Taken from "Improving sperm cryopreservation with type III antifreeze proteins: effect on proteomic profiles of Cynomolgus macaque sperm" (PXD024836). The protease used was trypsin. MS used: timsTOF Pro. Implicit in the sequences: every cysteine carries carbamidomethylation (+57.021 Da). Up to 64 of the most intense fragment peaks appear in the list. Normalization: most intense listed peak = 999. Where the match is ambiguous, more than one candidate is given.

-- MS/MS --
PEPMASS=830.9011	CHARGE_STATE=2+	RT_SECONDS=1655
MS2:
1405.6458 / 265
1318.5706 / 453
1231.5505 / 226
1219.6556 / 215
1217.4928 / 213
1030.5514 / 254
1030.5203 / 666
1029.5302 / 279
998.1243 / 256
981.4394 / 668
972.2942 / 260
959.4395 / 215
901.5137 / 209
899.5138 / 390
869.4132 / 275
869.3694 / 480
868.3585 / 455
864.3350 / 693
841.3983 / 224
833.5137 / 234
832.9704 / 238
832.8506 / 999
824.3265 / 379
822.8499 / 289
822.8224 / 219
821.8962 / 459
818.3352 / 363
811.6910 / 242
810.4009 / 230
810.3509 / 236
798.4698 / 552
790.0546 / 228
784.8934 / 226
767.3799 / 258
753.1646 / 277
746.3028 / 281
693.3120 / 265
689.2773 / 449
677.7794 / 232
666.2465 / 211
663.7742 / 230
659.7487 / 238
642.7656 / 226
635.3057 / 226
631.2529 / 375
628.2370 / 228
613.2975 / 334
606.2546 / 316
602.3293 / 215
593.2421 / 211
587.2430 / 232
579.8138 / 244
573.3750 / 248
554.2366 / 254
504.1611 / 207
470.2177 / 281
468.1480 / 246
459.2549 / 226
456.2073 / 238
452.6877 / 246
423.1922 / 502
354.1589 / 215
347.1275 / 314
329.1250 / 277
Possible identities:
* EEEDKMTPEQLAIK (70%)
Neutral mass: 1659.788 Da
Matched peaks: 631.2529 b5, 798.4698 y7, 821.8962 parent-H2O^2, 899.5138 y8, 1030.5514 y9, 1217.4928 b10